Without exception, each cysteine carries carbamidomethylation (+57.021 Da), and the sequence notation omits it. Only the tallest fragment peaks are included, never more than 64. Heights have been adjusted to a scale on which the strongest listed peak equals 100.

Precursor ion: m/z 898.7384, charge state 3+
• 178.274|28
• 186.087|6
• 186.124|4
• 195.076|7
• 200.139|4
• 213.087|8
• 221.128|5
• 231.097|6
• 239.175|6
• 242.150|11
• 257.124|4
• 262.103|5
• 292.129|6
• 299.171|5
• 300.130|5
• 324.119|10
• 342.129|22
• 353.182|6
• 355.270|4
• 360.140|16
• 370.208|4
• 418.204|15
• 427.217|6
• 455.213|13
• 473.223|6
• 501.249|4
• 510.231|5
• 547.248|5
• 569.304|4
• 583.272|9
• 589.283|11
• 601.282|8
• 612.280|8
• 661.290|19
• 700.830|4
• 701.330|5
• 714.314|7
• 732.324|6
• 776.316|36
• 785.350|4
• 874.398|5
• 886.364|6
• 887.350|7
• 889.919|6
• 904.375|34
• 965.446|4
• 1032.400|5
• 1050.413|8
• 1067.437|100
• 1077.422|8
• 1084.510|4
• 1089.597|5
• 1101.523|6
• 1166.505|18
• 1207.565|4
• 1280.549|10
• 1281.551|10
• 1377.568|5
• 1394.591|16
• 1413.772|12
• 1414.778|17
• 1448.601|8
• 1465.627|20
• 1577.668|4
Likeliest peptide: ETELQMAANLQANNVYQDNERDQ
Match probability: 99%
Molecular formula: C109H172N34O44S | Theoretical neutral mass: 2693.1987 Da | Error: -2.0 ppm | Source protein: DNA replication licensing factor MCM6 (MCM6, P53091) | Residues: 479-501 | Organism: Saccharomyces cerevisiae | Neutral mass: 2693.193 Da | Specificity: one end was not made by the enzyme | Residues whose order the peaks leave open: E1-T2, N9-L10, D22-Q23
Assigned peaks:
1067.437,y8
776.316,y6
904.375,y7
342.129,b3-H2O
1465.627,y12
661.290,y5
1166.505,y9
360.140,b3
1394.591,y11
418.204,y3
455.213,b4-H2O
242.150,internal LQ
1281.551,y10 13C
1280.549,y10
583.272,b5-H2O
213.087,b2-H2O
601.282,b5
1050.413,y8-NH3
1448.601,y12-NH3
714.314,b6-H2O
887.350,y7-NH3
1101.523,b10
231.097,b2
292.129,internal YQ
886.364,y7-H2O
186.087,internal AN
732.324,b6
473.223,b4
262.103,y2
299.171,internal ANL
547.248,y4
874.398,b8
300.130,internal ANN
1377.568,y11-NH3
785.350,b7-H2O
370.208,internal AANL
257.124,internal AAN

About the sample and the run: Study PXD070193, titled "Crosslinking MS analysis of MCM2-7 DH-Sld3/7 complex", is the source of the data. The sample was taken from Saccharomyces cerevisiae. Crosslinking mass spectrometry was used to check the 3D organisation of the phosphorylated MCM2-7 double hexamer bound to Sld3-Sld7, especially the flexible Sld3/7 regions, in support of cryo-EM models. A single BS3-crosslinked preparation was digested and fractionated by size exclusion chromatography, and each fraction was analysed by LC-MS/MS, with some fractions injected twice. The digestion used trypsin. The mass spectrometer was Orbitrap Fusion Lumos.